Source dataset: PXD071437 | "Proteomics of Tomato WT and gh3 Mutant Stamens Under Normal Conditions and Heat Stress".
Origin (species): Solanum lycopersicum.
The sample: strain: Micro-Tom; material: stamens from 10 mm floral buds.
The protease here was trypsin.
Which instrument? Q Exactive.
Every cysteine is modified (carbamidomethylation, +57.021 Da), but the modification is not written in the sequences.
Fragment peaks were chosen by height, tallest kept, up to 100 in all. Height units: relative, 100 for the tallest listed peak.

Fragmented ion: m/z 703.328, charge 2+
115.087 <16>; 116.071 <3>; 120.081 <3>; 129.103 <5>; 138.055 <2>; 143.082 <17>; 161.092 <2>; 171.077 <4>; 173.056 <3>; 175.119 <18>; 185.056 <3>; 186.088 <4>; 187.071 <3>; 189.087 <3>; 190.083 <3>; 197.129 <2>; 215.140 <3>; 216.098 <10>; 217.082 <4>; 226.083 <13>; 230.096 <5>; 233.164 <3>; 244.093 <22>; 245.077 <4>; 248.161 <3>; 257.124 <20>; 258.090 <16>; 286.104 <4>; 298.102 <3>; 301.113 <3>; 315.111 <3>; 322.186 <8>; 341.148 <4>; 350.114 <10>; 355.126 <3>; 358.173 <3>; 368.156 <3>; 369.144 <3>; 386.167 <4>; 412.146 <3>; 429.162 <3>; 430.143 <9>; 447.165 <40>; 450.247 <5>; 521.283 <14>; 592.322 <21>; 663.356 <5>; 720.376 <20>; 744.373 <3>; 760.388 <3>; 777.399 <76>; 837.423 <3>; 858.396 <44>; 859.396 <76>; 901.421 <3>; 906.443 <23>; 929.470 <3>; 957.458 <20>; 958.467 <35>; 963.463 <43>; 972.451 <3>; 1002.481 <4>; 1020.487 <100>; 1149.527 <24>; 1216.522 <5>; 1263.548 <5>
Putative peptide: AANEGGEGGAAAQFR [0.99]
Monoisotopic mass: 1404.6382 Da | Matched intensity: 58% | Cleavages seen: 13 of 14 | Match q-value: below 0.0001 | From protein: AGO5 (AGO5, K4C9J1) | Position in protein: 981-995 | Organism: Solanum lycopersicum
Explained peaks: [(115.087, "a2"), (120.081, "imm. F"), (143.082, "b2"), (175.119, "y1"), (186.088, "AN internal"), (187.071, "EG internal"), (216.098, "NE-CO internal"), (226.083, "NE-H2O internal"), (244.093, "NE internal"), (257.124, "b3"), (301.113, "NEG internal"), (322.186, "y2"), (358.173, "a4"), (368.156, "b4-H2O"), (369.144, "b4-NH3"), (386.167, "b4"), (450.247, "y3"), (521.283, "y4"), (592.322, "y5"), (663.356, "y6"), (720.376, "y7"), (777.399, "y8"), (906.443, "y9"), (963.463, "y10"), (1002.481, "y11-H2O"), (1020.487, "y11"), (1149.527, "y12")]